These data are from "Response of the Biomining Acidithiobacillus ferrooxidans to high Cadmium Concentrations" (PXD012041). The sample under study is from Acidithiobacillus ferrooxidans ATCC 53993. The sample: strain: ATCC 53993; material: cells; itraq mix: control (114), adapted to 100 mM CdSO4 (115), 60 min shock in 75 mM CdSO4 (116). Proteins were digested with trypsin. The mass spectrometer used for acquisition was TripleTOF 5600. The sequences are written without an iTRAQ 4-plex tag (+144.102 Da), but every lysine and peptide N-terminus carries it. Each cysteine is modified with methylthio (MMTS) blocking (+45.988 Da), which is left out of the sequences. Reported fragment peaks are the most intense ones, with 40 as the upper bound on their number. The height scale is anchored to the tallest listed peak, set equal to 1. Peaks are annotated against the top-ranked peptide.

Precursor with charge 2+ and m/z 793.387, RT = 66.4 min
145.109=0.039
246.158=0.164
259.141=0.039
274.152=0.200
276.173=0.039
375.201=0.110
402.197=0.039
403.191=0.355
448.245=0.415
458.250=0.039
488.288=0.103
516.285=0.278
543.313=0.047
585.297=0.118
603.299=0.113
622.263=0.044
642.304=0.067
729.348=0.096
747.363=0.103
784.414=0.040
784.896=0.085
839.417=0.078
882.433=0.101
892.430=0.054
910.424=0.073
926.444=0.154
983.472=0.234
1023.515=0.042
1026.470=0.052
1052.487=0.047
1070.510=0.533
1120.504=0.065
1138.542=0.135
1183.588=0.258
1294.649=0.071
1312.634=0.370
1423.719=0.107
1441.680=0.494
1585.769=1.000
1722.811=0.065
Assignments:
mz,ion
448.245,y4
839.417,y7 +YLD
926.444,y8 +S
983.472,y9 +G
1070.510,y10 +S
1183.588,y11 +L
1312.634,y12 +E
274.152,b1 +E
403.191,b2 +E
516.285,b3 +L
603.299,b4 +S
747.363,b6 +GS
910.424,b7 +Y
1023.515,b8 +L
1138.542,b9 +D
259.141,y2-NH3
1052.487,y10-H2O
1294.649,y12-H2O
585.297,b4-H2O
729.348,b6-H2O
892.430,b7-H2O
246.158,a1
375.201,a2
488.288,a3
882.433,a7
784.896,parent-NH3(2+)
1585.769,parent
145.109,intact tag
Rank 1: EELSGSYLDATTR (prob. 0.99)
Elemental formula: C64[13C]3H108N17[15N]O26
Theoretical neutral mass: 1584.7753 Da
Explained intensity: 83%
Cleavages seen: 9 of 12
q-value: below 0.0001
Protein match: Enoyl-[acyl-carrier-protein] reductase [NADH] (DN052_06130, A0A2W1KJR0)
Position in protein: 98-110
Precursor neutral mass: 1584.759 Da
Residues the ladder does not order: A10-R13